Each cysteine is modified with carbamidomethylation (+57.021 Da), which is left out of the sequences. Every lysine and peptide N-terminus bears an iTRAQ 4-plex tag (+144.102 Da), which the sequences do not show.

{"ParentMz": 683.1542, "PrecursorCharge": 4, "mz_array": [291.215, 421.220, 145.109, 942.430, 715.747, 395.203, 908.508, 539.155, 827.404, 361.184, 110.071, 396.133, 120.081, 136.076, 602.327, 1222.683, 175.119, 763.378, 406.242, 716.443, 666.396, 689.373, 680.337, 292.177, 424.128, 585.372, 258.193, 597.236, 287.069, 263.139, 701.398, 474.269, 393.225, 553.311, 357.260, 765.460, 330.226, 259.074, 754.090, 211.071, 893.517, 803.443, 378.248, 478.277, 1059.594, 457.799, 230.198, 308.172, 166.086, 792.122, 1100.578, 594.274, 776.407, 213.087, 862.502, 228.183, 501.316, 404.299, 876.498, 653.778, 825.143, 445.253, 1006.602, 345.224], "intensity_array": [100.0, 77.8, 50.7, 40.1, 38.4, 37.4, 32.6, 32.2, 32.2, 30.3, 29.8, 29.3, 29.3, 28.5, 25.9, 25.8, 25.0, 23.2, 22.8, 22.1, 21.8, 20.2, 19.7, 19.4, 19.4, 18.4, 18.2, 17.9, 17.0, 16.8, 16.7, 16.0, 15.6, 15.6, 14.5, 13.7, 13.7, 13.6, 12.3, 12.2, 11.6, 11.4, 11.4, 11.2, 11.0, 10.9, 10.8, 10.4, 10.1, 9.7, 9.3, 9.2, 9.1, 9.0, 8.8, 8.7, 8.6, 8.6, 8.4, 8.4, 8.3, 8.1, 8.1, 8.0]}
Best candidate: LVIN[Deamidated]GKPITIFQERDPTNIK (fairly high)
Mods: deamidation on N4 | Precursor error: +0.9 ppm | Residues the ladder does not order: G5-K6, P7-I8, T9-D15, P16-N18
What each peak is: 120.081 (immonium F); 145.109 (whole tag); 230.198 (a1); 258.193 (b1); 291.215 (y1); 357.260 (b2); 404.299 (y2); 445.253 (internal N[Deamidated]GK); 457.799 (b6++); 501.316 (y3-NH3); 585.372 (b4); 715.747 (y16+++); 716.443 (y5); 754.090 (y17+++); 803.443 (y12++); 908.508 (y14++)

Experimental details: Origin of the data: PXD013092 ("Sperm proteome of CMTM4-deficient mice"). In terms of species, the sample is from Mus musculus. Peptides were produced with trypsin as the protease. The instrument in this experiment was Q Exactive.